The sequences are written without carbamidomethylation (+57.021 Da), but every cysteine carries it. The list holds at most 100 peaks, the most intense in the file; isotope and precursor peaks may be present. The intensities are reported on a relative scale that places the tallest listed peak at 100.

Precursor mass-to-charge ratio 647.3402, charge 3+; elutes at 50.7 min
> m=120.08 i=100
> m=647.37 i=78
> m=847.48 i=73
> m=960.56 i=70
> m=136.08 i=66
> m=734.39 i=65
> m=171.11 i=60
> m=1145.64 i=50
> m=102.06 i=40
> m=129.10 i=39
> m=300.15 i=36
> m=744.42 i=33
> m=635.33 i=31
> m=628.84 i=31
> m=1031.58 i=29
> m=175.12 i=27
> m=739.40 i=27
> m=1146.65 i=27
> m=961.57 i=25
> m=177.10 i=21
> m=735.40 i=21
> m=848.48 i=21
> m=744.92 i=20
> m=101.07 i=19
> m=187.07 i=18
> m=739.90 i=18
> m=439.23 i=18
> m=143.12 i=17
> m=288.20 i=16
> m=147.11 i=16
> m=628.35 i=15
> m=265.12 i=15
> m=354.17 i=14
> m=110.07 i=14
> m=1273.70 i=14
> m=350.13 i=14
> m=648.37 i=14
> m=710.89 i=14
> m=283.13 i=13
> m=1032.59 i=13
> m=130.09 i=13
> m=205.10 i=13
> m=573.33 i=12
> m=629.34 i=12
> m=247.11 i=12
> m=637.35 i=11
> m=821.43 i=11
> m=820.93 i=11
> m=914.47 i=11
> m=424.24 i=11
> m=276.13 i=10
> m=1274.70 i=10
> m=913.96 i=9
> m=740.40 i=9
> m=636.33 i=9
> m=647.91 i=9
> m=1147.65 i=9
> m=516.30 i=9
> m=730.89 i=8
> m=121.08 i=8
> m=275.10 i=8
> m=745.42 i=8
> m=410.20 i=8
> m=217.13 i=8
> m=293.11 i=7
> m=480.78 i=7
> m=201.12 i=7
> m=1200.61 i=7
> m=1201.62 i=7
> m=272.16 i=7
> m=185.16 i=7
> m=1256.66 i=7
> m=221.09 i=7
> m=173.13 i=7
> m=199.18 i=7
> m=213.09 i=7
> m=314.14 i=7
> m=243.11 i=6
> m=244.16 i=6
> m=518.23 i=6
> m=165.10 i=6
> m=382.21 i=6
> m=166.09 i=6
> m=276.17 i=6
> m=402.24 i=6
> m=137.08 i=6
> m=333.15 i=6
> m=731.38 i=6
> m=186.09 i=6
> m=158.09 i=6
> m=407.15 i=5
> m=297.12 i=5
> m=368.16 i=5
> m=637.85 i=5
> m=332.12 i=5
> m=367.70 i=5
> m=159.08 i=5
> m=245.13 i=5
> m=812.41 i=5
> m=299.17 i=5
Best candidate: LGEYGFQNE(-h2o)LIVRYTR [80%]
Observed mass: 1938.999 Da
Peak annotations: imm(Q) (101.07), imm(E) (102.06), imm(F) (120.08), imm(F) isotope (121.08), imm(Y) (136.08), imm(Y) isotope (137.08), a2 (143.12), y1-NH3 (158.09), internal GE-CO (159.08), b2 (171.11), y1 (175.12), internal GF-CO (177.10), internal GE (187.07), internal GF (205.10), internal YG (221.09), internal QN (243.11), internal YT-H2O (247.11), internal YT (265.12), a3 (272.16), internal EY-H2O (275.10), internal FQ (276.13), y2 (276.17), internal EY (293.11), b3 (300.15), internal GEY-H2O (332.12), internal GFQ (333.15), internal GEY (350.13), internal YGF (368.16), internal GEYG (407.15), y3 (439.23), y8 2+ (516.30), y9 2+ (573.33), y10-H2O 2+ (628.35), y10-NH3 2+ (628.84), y10-NH3 2+ isotope (629.34), y10 2+ (637.35), y10 2+ isotope (637.85), y11 2+ (710.89), y12-NH3 2+ (730.89), y12-NH3 2+ isotope (731.38), y12 2+ (739.40), y12 2+ isotope (739.90), y12 2+ 2nd isotope (740.40), y13-NH3 2+ (812.41), y13 2+ (820.93), y13 2+ isotope (821.43), y15 2+ (913.96), y15 2+ isotope (914.47), y9 (1145.64), y9 isotope (1146.65), y9 2nd isotope (1147.65), y10-NH3 (1256.66), y10 (1273.70), y10 isotope (1274.70)

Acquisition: Digestion: trypsin. Instrument = Q Exactive HF-X.